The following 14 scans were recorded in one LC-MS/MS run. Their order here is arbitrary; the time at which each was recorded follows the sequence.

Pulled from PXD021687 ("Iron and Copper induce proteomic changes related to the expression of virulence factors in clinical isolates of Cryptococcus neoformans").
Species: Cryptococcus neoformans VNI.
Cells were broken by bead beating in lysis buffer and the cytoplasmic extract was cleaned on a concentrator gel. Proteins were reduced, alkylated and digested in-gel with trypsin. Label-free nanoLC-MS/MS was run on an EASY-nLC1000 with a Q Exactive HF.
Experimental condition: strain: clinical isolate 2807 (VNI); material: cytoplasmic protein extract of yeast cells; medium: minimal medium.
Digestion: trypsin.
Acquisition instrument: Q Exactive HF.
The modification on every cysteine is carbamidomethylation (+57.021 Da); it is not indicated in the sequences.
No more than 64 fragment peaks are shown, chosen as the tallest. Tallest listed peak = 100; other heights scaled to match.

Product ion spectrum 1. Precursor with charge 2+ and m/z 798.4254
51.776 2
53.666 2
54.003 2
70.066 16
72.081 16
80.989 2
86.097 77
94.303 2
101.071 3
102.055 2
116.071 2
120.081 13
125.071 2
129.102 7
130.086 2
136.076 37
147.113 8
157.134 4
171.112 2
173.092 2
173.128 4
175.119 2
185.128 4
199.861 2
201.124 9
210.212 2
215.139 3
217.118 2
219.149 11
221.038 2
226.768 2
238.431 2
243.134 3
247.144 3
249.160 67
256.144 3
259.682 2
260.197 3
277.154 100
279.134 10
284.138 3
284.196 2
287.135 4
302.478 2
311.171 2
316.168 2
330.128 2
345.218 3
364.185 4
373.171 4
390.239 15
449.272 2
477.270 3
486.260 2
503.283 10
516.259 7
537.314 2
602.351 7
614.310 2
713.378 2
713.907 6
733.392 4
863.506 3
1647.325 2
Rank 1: IYISGDTLMVNELK, probability 90%
Identified fragments: 147.113 y1 +K | 260.197 y2 +L | 503.283 y4 +NE | 602.351 y5 +V | 733.392 y6 +M | 277.154 b2 +IY | 390.239 b3 +I | 477.270 b4 +S | 129.102 y1-H2O | 130.086 y1-NH3 | 486.260 y4-NH3 | 249.160 a2 | 173.128 int IS-CO | 201.124 int IS | 215.139 int TL | 243.134 int EL | 364.185 int YIS | 373.171 int ISGD | 72.081 V immonium | 86.097 L/I immonium | 102.055 E immonium | 136.076 Y immonium
RT (min): 98.5

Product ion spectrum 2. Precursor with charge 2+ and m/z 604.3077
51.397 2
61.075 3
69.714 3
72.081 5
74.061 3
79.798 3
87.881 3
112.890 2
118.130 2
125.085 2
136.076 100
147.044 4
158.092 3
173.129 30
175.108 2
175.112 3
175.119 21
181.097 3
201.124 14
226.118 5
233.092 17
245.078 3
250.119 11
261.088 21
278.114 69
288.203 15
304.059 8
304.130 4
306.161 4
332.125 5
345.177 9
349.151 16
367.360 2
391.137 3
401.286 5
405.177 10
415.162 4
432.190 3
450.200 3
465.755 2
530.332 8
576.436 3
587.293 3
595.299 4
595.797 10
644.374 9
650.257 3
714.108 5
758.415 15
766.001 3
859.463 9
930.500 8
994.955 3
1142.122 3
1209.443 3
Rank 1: YNATNNELLR, probability 99%
Identified fragments: 175.119 y1 +R | 288.203 y2 +L | 401.286 y3 +L | 530.332 y4 +E | 644.374 y5 +N | 758.415 y6 +N | 859.463 y7 +T | 930.500 y8 +A | 465.755 y8^2 | 278.114 b2 +YN | 349.151 b3 +A | 450.200 b4 +T | 158.092 y1-NH3 | 261.088 b2-NH3 | 332.125 b3-NH3 | 432.190 b4-H2O | 250.119 a2 | 595.299 prec-H2O^2 | 595.797 prec-NH3^2 | 74.061 T immonium | 136.076 Y immonium
RT (min): 46.2

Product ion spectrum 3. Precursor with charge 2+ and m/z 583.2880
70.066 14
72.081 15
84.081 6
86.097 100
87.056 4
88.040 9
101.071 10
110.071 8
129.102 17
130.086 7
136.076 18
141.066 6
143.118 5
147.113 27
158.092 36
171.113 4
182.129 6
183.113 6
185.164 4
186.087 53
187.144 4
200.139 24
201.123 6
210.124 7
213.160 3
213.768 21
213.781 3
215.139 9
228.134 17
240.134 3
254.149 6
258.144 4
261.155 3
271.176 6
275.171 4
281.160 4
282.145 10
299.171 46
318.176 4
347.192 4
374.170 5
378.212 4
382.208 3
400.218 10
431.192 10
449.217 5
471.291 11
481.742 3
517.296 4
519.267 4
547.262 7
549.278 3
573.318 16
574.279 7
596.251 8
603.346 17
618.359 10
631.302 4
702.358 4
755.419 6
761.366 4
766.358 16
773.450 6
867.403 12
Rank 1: NALTGLM[Oxidation]MGGGK, probability 95%
Identified fragments: 147.113 y1 +K | 261.155 y3 +GG | 318.176 y4 +G | 449.217 y5 +M | 596.251 y6 +M[Oxidation] | 766.358 y8 +GL | 867.403 y9 +T | 186.087 b2 +NA | 299.171 b3 +L | 400.218 b4 +T | 129.102 y1-H2O | 130.086 y1-NH3 | 702.358 y8-CH4SO | 481.742 y10-H2O^2 | 281.160 b3-H2O | 282.145 b3-NH3 | 382.208 b4-H2O | 87.056 a1 | 158.092 a2 | 271.176 a3 | 574.279 prec-H2O^2 | 143.118 int GL-CO | 171.113 int GL | 187.144 int LT-CO | 215.139 int LT | 84.081 K-NH3 immonium | 86.097 L/I immonium
RT (min): 57.3

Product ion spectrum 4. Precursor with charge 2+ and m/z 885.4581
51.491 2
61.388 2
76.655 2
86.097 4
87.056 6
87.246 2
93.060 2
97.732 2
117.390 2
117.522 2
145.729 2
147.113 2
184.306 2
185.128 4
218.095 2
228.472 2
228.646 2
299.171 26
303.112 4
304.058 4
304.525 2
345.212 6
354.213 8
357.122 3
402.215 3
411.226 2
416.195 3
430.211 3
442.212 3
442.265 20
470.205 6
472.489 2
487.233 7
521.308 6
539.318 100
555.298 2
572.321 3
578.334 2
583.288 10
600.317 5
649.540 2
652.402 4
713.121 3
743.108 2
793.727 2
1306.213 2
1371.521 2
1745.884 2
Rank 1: LANMGITACWIPPPTK, probability 99%
Identified fragments: 147.113 y1 +K | 345.212 y3 +PT | 442.265 y4 +P | 539.318 y5 +P | 652.402 y6 +I | 185.128 b2 +LA | 299.171 b3 +N | 430.211 b4 +M | 487.233 b5 +G | 600.317 b6 +I | 521.308 y5-H2O | 470.205 b5-NH3 | 583.288 b6-NH3 | 402.215 a4 | 572.321 a6 | 303.112 int NMG | 416.195 int NMGI | 86.097 L/I immonium | 87.056 N immonium
RT (min): 101.4

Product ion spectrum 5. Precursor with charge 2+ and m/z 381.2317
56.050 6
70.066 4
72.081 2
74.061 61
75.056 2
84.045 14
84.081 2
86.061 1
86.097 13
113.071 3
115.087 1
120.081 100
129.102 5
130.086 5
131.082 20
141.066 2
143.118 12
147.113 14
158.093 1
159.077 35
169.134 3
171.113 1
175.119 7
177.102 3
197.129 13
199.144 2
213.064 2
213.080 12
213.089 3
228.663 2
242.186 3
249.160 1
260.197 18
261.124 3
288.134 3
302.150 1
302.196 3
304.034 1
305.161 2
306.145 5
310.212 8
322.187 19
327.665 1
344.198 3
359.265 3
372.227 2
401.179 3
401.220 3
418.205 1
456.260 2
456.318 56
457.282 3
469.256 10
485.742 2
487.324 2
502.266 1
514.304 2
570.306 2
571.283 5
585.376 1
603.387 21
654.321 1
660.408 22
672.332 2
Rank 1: TGFPVIK, probability 99%
Identified fragments: 147.113 y1 +K | 260.197 y2 +I | 359.265 y3 +V | 456.318 y4 +P | 228.663 y4^2 | 603.387 y5 +F | 302.196 y5^2 | 660.408 y6 +G | 159.077 b2 +TG | 306.145 b3 +F | 502.266 b5 +PV | 129.102 y1-H2O | 130.086 y1-NH3 | 242.186 y2-H2O | 141.066 b2-H2O | 288.134 b3-H2O | 74.061 a1 | 131.082 a2 | 372.227 prec-H2O^2 | 169.134 int PV-CO | 197.129 int PV | 302.150 int GFP | 310.212 int PVI | 344.198 int FPV | 401.220 int GFPV | 457.282 int FPVI | 70.066 P immonium | 72.081 V immonium | 84.081 K-NH3 immonium | 86.097 L/I immonium | 120.081 F immonium
Probably mixed in: GIREDTFFR, 3+, precursor 380.86. Ions: 171.113 b2 | 175.119 y1 | 322.187 y2 | 456.260 b4 | 469.256 y3 | 570.306 y4 | 571.283 b5 | 672.332 b6
RT (min): 55.2

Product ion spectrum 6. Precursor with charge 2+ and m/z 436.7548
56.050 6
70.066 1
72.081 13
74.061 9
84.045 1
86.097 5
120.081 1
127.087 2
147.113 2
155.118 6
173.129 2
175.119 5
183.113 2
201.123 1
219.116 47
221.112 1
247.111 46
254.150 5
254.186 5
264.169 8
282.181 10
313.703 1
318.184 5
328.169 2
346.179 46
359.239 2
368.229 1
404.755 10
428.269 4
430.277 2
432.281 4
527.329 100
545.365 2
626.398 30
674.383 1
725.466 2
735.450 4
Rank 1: M[Oxidation]VVPAALR, probability 99%
Identified fragments: 175.119 y1 +R | 359.239 y3 +AL | 430.277 y4 +A | 527.329 y5 +P | 264.169 y5^2 | 626.398 y6 +V | 313.703 y6^2 | 725.466 y7 +V | 247.111 b2 +M[Oxidation]V | 346.179 b3 +V | 183.113 b2-CH4SO | 282.181 b3-CH4SO | 328.169 b3-H2O | 219.116 a2 | 318.184 a3 | 404.755 prec-CH4SO^2 | 70.066 P immonium | 72.081 V immonium | 86.097 L/I immonium
RT (min): 44.9

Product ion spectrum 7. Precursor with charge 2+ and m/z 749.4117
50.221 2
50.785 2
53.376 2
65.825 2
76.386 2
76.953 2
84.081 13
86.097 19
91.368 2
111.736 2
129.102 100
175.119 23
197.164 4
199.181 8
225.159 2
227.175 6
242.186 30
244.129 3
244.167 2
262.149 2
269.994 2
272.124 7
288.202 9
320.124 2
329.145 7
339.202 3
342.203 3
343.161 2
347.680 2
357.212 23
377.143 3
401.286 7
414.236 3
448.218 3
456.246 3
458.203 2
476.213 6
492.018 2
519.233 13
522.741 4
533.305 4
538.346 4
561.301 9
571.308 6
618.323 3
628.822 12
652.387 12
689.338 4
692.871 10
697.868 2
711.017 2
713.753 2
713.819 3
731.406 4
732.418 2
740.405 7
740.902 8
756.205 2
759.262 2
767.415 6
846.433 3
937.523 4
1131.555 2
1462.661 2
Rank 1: IKDGFGLDNHLLR, probability 99%
Identified fragments: 175.119 y1 +R | 288.202 y2 +L | 401.286 y3 +L | 538.346 y4 +H | 652.387 y5 +N | 767.415 y6 +D | 937.523 y8 +GL | 571.308 y10^2 +GF | 628.822 y11^2 +D | 692.871 y12^2 +K | 242.186 b2 +IK | 357.212 b3 +D | 414.236 b4 +G | 561.301 b5 +F | 618.323 b6 +G | 731.406 b7 +L | 846.433 b8 +D | 225.159 b2-NH3 | 339.202 b3-H2O | 533.305 a5 | 740.405 prec-H2O^2 | 740.902 prec-NH3^2 | 199.181 int LL-CO | 227.175 int LL | 244.129 int KD | 320.124 int DGF | 343.161 int LDN | 377.143 int DGFG | 448.218 int KDGF | 84.081 K-NH3 immonium | 86.097 L/I immonium
RT (min): 65.3

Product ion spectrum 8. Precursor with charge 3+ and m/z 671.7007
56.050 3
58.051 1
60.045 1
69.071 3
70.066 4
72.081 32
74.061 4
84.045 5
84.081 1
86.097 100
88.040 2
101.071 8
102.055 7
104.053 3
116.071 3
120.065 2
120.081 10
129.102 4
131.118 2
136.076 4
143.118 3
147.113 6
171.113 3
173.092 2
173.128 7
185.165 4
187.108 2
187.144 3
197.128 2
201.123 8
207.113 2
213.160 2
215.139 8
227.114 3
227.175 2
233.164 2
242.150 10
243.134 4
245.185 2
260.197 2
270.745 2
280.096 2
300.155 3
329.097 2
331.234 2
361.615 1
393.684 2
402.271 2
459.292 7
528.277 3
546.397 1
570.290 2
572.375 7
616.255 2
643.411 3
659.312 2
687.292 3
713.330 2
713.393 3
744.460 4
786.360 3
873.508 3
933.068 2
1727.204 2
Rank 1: VTDDGQAVIQLETAIGAAIK, probability 99%
Identified fragments: 147.113 y1 +K | 74.061 y1^2 | 260.197 y2 +I | 331.234 y3 +A | 402.271 y4 +A | 459.292 y5 +G | 572.375 y6 +I | 643.411 y7 +A | 744.460 y8 +T | 873.508 y9 +E | 201.123 b2 +VT | 616.255 b6 | 687.292 b7 +A | 786.360 b8 +V | 129.102 y1-H2O | 173.128 a2 | 143.118 int AV-CO | 171.113 int AV | 173.092 int TA | 185.165 int VI-CO | 213.160 int VI | 215.139 int LE-CO | 242.150 int IQ | 243.134 int LE | 72.081 V immonium | 84.045 E-H2O immonium | 84.081 K-NH3 immonium | 86.097 L/I immonium | 88.040 D immonium | 101.071 Q immonium | 102.055 E immonium
RT (min): 165.4

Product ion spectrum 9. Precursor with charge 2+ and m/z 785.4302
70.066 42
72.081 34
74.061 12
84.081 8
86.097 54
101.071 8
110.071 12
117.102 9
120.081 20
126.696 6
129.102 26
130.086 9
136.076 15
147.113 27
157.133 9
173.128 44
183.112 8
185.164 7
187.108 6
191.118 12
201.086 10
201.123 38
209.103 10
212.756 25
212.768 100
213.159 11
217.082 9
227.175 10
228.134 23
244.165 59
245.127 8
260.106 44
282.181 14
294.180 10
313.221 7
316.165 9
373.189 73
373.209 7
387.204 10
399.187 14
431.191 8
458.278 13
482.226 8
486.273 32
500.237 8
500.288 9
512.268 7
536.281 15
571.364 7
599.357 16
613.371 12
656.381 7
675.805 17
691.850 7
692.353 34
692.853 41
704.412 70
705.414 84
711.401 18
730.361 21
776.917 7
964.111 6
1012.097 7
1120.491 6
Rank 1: VCLILLQGHNQFK, probability 99%
Identified fragments: 147.113 y1 +K | 294.180 y2 +F | 536.281 y4 +NQ | 730.361 y6 +GH | 260.106 b2 +VC | 373.189 b3 +L | 486.273 b4 +I | 599.357 b5 +L | 129.102 y1-H2O | 130.086 y1-NH3 | 458.278 a4 | 571.364 a5 | 776.917 prec-NH3^2 | 387.204 int CLI | 500.288 int CLIL | 72.081 V immonium | 84.081 K-NH3 immonium | 86.097 L/I immonium | 101.071 Q immonium | 110.071 H immonium | 120.081 F immonium
RT (min): 77.9

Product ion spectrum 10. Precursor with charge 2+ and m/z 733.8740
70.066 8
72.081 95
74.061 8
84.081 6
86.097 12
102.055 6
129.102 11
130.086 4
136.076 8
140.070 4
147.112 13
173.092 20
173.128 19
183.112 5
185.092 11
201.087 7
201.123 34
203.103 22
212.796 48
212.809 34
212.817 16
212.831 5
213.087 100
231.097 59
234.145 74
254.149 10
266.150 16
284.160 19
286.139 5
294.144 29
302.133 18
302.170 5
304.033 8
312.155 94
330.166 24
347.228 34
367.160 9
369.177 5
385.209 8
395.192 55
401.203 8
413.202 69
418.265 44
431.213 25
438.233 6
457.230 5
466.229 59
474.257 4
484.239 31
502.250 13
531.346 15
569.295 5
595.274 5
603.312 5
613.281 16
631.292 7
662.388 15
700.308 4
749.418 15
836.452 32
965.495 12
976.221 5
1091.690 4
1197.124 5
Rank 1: ETVTAESSMIALSK, probability 99%
Identified fragments: 147.112 y1 +K | 234.145 y2 +S | 347.228 y3 +L | 418.265 y4 +A | 531.346 y5 +I | 662.388 y6 +M | 749.418 y7 +S | 836.452 y8 +S | 965.495 y9 +E | 569.295 y11^2 +TA | 231.097 b2 +ET | 330.166 b3 +V | 431.213 b4 +T | 502.250 b5 +A | 631.292 b6 +E | 129.102 y1-H2O | 130.086 y1-NH3 | 213.087 b2-H2O | 312.155 b3-H2O | 413.202 b4-H2O | 484.239 b5-H2O | 613.281 b6-H2O | 700.308 b7-H2O | 102.055 a1 | 203.103 a2 | 302.170 a3 | 474.257 a5 | 173.092 int TA | 173.128 int TV-CO | 183.112 int TV-H2O | 201.087 int AE | 201.123 int TV | 302.133 int TAE | 401.203 int VTAE | 72.081 V immonium | 74.061 T immonium | 84.081 K-NH3 immonium | 86.097 L/I immonium
RT (min): 71.8

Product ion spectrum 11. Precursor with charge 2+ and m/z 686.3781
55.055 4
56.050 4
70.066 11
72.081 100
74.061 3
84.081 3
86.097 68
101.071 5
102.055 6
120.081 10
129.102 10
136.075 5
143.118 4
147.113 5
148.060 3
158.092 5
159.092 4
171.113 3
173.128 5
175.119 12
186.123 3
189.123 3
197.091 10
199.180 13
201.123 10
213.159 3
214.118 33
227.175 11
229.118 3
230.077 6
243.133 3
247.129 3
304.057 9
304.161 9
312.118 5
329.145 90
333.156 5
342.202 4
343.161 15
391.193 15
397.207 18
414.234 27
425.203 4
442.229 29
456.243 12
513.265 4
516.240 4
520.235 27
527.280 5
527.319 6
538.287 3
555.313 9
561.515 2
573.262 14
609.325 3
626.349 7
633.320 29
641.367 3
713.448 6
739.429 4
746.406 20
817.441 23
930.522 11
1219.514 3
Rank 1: VNDILALLESER, probability 99%
Identified fragments: 175.119 y1 +R | 304.161 y2 +E | 391.193 y3 +S | 520.235 y4 +E | 633.320 y5 +L | 746.406 y6 +L | 817.441 y7 +A | 930.522 y8 +L | 214.118 b2 +VN | 329.145 b3 +D | 442.229 b4 +I | 555.313 b5 +L | 626.349 b6 +A | 739.429 b7 +L | 158.092 y1-NH3 | 197.091 b2-NH3 | 312.118 b3-NH3 | 425.203 b4-NH3 | 538.287 b5-NH3 | 609.325 b6-NH3 | 186.123 a2 | 414.234 a4 | 527.319 a5 | 199.180 int IL-CO | 201.123 int DI-CO | 227.175 int IL | 229.118 int DI | 230.077 int ND | 243.133 int LE | 342.202 int DIL | 343.161 int NDI | 456.243 int NDIL | 72.081 V immonium | 86.097 L/I immonium | 102.055 E immonium
RT (min): 119.5

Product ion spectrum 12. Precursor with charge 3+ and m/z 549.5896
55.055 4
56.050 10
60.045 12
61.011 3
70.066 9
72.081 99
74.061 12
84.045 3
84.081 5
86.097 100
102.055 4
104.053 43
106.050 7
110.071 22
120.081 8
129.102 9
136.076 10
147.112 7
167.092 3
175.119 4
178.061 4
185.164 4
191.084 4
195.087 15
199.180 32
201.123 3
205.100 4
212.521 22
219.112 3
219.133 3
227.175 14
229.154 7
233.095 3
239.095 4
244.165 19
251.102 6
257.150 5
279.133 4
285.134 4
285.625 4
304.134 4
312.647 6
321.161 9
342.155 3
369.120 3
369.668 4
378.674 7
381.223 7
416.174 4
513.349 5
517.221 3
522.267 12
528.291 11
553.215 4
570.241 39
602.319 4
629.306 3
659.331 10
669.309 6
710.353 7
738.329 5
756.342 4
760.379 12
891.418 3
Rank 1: GHFNNVSMTMFHPK, probability 99%
Identified fragments: 147.112 y1 +K | 74.061 y1^2 | 244.165 y2 +P | 381.223 y3 +H | 528.291 y4 +F | 659.331 y5 +M | 760.379 y6 +T | 891.418 y7 +M | 195.087 b2 +GH | 342.155 b3 +F | 570.241 b5 +NN | 285.625 b5^2 | 669.309 b6 +V | 756.342 b7 +S | 378.674 b7^2 | 129.102 y1-H2O | 553.215 b5-NH3 | 738.329 b7-H2O | 369.668 b7-H2O^2 | 167.092 a2 | 205.100 int MT-CO | 233.095 int MT | 285.134 int HF | 416.174 int MFH | 517.221 int TMFH | 60.045 S immonium | 70.066 P immonium | 72.081 V immonium | 84.081 K-NH3 immonium | 104.053 M immonium | 110.071 H immonium | 120.081 F immonium
RT (min): 56.4

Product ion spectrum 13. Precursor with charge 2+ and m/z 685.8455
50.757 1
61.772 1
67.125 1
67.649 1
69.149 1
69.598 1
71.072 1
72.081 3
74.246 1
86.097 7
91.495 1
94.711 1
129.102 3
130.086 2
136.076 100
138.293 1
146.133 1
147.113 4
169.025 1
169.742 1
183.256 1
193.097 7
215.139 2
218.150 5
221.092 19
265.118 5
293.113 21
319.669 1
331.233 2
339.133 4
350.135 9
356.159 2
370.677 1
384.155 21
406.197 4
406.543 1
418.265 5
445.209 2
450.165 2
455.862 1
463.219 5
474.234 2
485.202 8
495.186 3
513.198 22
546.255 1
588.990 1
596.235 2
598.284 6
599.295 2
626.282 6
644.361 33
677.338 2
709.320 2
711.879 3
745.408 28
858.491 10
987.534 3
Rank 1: YGYEITPESLAK, probability 99%
Identified fragments: 147.113 y1 +K | 218.150 y2 +A | 331.233 y3 +L | 418.265 y4 +S | 644.361 y6 +PE | 745.408 y7 +T | 858.491 y8 +I | 987.534 y9 +E | 221.092 b2 +YG | 384.155 b3 +Y | 513.198 b4 +E | 626.282 b5 +I | 129.102 y1-H2O | 130.086 y1-NH3 | 495.186 b4-H2O | 709.320 b6-H2O | 193.097 a2 | 356.159 a3 | 485.202 a4 | 598.284 a5 | 677.338 prec-NH3^2 | 215.139 int IT | 265.118 int YE-CO | 293.113 int YE | 350.135 int GYE | 406.197 int YEI | 463.219 int GYEI | 86.097 L/I immonium | 136.076 Y immonium
RT (min): 76.4

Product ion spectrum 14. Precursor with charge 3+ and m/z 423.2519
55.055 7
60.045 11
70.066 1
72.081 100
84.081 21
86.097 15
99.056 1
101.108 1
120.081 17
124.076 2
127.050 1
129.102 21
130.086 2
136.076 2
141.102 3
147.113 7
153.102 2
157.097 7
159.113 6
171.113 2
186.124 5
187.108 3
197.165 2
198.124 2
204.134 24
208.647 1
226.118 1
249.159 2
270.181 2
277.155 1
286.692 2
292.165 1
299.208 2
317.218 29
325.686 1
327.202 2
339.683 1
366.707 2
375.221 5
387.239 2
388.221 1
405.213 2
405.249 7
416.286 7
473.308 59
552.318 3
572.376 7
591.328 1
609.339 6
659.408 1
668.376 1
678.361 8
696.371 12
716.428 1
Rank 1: KYLFGSVGVLGK, probability 99%
Identified fragments: 147.113 y1 +K | 204.134 y2 +G | 317.218 y3 +L | 159.113 y3^2 | 416.286 y4 +V | 208.647 y4^2 | 473.308 y5 +G | 572.376 y6 +V | 286.692 y6^2 | 659.408 y7 +S | 716.428 y8 +G | 292.165 b2 +KY | 405.249 b3 +L | 552.318 b4 +F | 609.339 b5 +G | 696.371 b6 +S | 129.102 y1-H2O | 130.086 y1-NH3 | 186.124 y2-H2O | 187.108 y2-NH3 | 299.208 y3-H2O | 387.239 b3-H2O | 388.221 b3-NH3 | 591.328 b5-H2O | 678.361 b6-H2O | 339.683 b6-H2O^2 | 101.108 a1 | 668.376 a6 | 157.097 int VG | 171.113 int LG | 249.159 int YL-CO | 270.181 int GVL | 277.155 int YL | 327.202 int GVLG | 405.213 int LFGS | 60.045 S immonium | 72.081 V immonium | 84.081 K-NH3 immonium | 86.097 L/I immonium | 120.081 F immonium | 136.076 Y immonium
RT (min): 76.3